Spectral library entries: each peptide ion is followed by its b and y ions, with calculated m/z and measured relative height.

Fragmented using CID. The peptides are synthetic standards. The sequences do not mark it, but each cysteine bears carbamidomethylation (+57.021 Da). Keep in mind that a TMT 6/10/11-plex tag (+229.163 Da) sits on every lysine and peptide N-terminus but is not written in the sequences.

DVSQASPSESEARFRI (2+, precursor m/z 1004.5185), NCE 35
x:345.197 | i:5 | ion:b1
x:435.271 | i:1 | ion:y3
x:444.266 | i:1 | ion:b2
x:531.298 | i:5 | ion:b3
x:659.356 | i:4 | ion:b4
x:662.410 | i:6 | ion:y5
x:730.393 | i:7 | ion:b5
x:739.373 | i:1 | ion:y13++
x:782.889 | i:2 | ion:y14++
x:787.386 | i:2 | ion:b13++
x:817.425 | i:9 | ion:b6
x:832.424 | i:100 | ion:y15++
x:860.921 | i:3 | ion:b14++
x:878.484 | i:8 | ion:y7
x:938.971 | i:35 | ion:b15++
x:1130.553 | i:7 | ion:b9
x:1191.612 | i:3 | ion:y10
x:1217.585 | i:1 | ion:b10
x:1278.644 | i:2 | ion:y11
x:1346.627 | i:6 | ion:b11
x:1663.840 | i:1 | ion:y15

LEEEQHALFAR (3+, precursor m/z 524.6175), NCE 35
x:175.119 | i:6 | ion:y1
x:246.156 | i:5 | ion:y2
x:343.254 | i:5 | ion:b1
x:357.706 | i:40 | ion:y6++
x:393.224 | i:26 | ion:y3
x:421.735 | i:9 | ion:y7++
x:472.297 | i:17 | ion:b2
x:486.257 | i:4 | ion:y8++
x:498.253 | i:51 | ion:b6++
x:506.309 | i:76 | ion:y4
x:533.772 | i:22 | ion:b7++
x:550.778 | i:6 | ion:y9++
x:577.346 | i:100 | ion:y5
x:590.314 | i:18 | ion:b8++
x:601.339 | i:32 | ion:b3
x:615.299 | i:1 | ion:y10++
x:663.848 | i:11 | ion:b9++
x:699.367 | i:9 | ion:b10++
x:714.405 | i:31 | ion:y6
x:730.382 | i:51 | ion:b4
x:842.463 | i:3 | ion:y7
x:858.441 | i:67 | ion:b5

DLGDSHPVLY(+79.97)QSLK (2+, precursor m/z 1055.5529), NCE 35
x:345.197 | i:14 | ion:b1
x:376.276 | i:13 | ion:y1
x:458.281 | i:7 | ion:b2
x:489.360 | i:6 | ion:y2
x:515.303 | i:7 | ion:b3
x:576.392 | i:10 | ion:y3
x:628.846 | i:7 | ion:y8++
x:630.330 | i:100 | ion:b4
x:697.376 | i:1 | ion:y9++
x:704.450 | i:10 | ion:y4
x:717.362 | i:18 | ion:b5
x:740.892 | i:2 | ion:y10++
x:826.916 | i:20 | ion:y12++
x:854.421 | i:54 | ion:b6
x:867.919 | i:6 | ion:b13++
x:883.458 | i:25 | ion:y13++
x:947.480 | i:14 | ion:y5
x:951.473 | i:3 | ion:b7
x:1060.564 | i:11 | ion:y6
x:1159.633 | i:10 | ion:y7
x:1163.626 | i:12 | ion:b9
x:1256.685 | i:89 | ion:y8
x:1393.744 | i:8 | ion:y9
x:1406.656 | i:4 | ion:b10
x:1480.776 | i:59 | ion:y10
x:1534.714 | i:4 | ion:b11
x:1595.803 | i:2 | ion:y11
x:1652.825 | i:5 | ion:y12
x:1734.830 | i:4 | ion:b13
x:1765.909 | i:9 | ion:y13

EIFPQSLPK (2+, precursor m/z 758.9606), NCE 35
x:359.213 | i:15 | ion:b1
x:376.276 | i:12 | ion:y1
x:472.297 | i:25 | ion:b2
x:473.328 | i:100 | ion:y2
x:586.413 | i:9 | ion:y3
x:619.365 | i:44 | ion:b3
x:673.445 | i:10 | ion:y4
x:716.418 | i:3 | ion:b4
x:801.503 | i:2 | ion:y5
x:844.477 | i:6 | ion:b5
x:898.556 | i:52 | ion:y6
x:931.509 | i:12 | ion:b6
x:1044.593 | i:34 | ion:b7
x:1045.624 | i:25 | ion:y7
x:1141.646 | i:3 | ion:b8
x:1158.708 | i:9 | ion:y8

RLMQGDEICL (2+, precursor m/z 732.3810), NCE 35
x:292.133 | i:12 | ion:y2
x:386.271 | i:3 | ion:b1
x:405.217 | i:1 | ion:y3
x:408.242 | i:2 | ion:b5++
x:465.755 | i:100 | ion:b6++
x:499.355 | i:1 | ion:b2
x:530.276 | i:54 | ion:b7++
x:586.818 | i:19 | ion:b8++
x:630.396 | i:7 | ion:b3
x:666.834 | i:47 | ion:b9++
x:758.454 | i:7 | ion:b4
x:815.476 | i:2 | ion:b5
x:834.366 | i:2 | ion:y7
x:930.503 | i:20 | ion:b6
x:1059.545 | i:16 | ion:b7
x:1172.630 | i:23 | ion:b8

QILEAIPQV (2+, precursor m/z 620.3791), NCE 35
x:343.198 | i:64 | ion:y3
x:456.282 | i:3 | ion:y4
x:527.319 | i:1 | ion:y5
x:584.397 | i:2 | ion:b3
x:713.440 | i:1 | ion:b4
x:784.477 | i:2 | ion:b5
x:897.561 | i:100 | ion:b6

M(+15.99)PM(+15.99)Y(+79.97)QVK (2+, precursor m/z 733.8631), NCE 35
x:376.276 | i:33 | ion:y1
x:377.206 | i:88 | ion:b1
x:474.258 | i:2 | ion:b2
x:475.344 | i:7 | ion:y2
x:497.238 | i:1 | ion:y5++
x:545.764 | i:16 | ion:y6++
x:603.403 | i:9 | ion:y3
x:621.294 | i:20 | ion:b3
x:846.432 | i:4 | ion:y4
x:864.323 | i:2 | ion:b4
x:992.382 | i:8 | ion:b5
x:993.468 | i:6 | ion:y5
x:1090.521 | i:100 | ion:y6
x:1091.450 | i:61 | ion:b6

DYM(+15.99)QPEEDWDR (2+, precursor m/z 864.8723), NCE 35
x:290.146 | i:1 | ion:y2
x:345.197 | i:30 | ion:b1
x:476.225 | i:100 | ion:y3
x:508.260 | i:14 | ion:b2
x:591.252 | i:38 | ion:y4
x:655.296 | i:11 | ion:b3
x:692.777 | i:2 | ion:y10++
x:720.295 | i:41 | ion:y5
x:783.354 | i:30 | ion:b4
x:849.337 | i:4 | ion:y6
x:880.407 | i:1 | ion:b5
x:946.390 | i:58 | ion:y7
x:1009.450 | i:19 | ion:b6
x:1074.449 | i:24 | ion:y8
x:1138.492 | i:18 | ion:b7
x:1221.484 | i:6 | ion:y9
x:1253.519 | i:78 | ion:b8
x:1384.547 | i:20 | ion:y10
x:1439.599 | i:4 | ion:b9
x:1554.626 | i:30 | ion:b10

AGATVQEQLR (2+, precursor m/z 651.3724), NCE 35
x:288.203 | i:9 | ion:y2
x:301.207 | i:18 | ion:b1
x:358.229 | i:10 | ion:b2
x:416.262 | i:35 | ion:y3
x:429.266 | i:17 | ion:b3
x:437.243 | i:1 | ion:y7++
x:472.762 | i:9 | ion:y8++
x:501.272 | i:3 | ion:y9++
x:530.314 | i:35 | ion:b4
x:545.304 | i:5 | ion:y4
x:629.382 | i:100 | ion:b5
x:673.363 | i:11 | ion:y5
x:757.441 | i:50 | ion:b6
x:772.431 | i:16 | ion:y6
x:873.479 | i:26 | ion:y7
x:886.483 | i:61 | ion:b7
x:944.516 | i:17 | ion:y8
x:1001.537 | i:59 | ion:y9
x:1014.542 | i:61 | ion:b8
x:1127.626 | i:37 | ion:b9

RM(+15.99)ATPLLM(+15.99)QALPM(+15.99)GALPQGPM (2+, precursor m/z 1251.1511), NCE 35
x:529.244 | i:89 | ion:y5
x:642.328 | i:11 | ion:y6
x:987.033 | i:33 | ion:b16++
x:1014.475 | i:100 | ion:y10
x:1028.612 | i:22 | ion:b7
x:1035.559 | i:22 | ion:b17++
x:1099.589 | i:33 | ion:b18++
x:1127.559 | i:33 | ion:y11
x:1128.099 | i:11 | ion:b19++
x:1175.648 | i:33 | ion:b8
x:1176.626 | i:22 | ion:b20++
x:1374.744 | i:22 | ion:b10
x:1487.828 | i:78 | ion:b11
x:1796.911 | i:11 | ion:y17
x:1973.058 | i:33 | ion:b16